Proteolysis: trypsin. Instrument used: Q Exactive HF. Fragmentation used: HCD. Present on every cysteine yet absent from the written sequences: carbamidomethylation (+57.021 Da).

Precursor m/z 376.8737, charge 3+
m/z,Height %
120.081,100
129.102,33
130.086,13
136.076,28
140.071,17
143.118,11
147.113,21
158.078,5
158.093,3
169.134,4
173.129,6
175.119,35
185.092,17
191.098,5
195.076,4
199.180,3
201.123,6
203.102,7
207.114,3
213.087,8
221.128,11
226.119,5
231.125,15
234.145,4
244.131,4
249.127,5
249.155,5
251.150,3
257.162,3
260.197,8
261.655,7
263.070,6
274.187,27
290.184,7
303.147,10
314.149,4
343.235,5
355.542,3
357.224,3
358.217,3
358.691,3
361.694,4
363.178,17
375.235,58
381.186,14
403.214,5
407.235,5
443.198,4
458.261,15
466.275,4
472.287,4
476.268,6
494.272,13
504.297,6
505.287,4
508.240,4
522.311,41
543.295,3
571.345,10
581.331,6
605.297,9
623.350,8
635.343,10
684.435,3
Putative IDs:
* DKHIIDM[Oxidation]LK [99%]
Mods: oxidation on M7; Chemical formula: C49H85N13O15S; Calculated monoisotopic mass: 1127.6009 Da; Error: -1.4 ppm; Intensity explained: 26%; Cleavages seen: 6 of 8; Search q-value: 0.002
Annotated peaks: 129.102: y1-18 | 130.086: y1-17 | 147.113: y1 | 191.098: b3^2 | 226.119: b2-18 | 244.131: b2 | 260.197: y2 | 343.235: y3-64 | 355.542: p-64^3 | 361.694: b6^2 | 363.178: b3-18 | 381.186: b3 | 407.235: y3 | 458.261: y4-64 | 466.275: a4 | 494.272: b4 | 571.345: y5-64 | 635.343: y5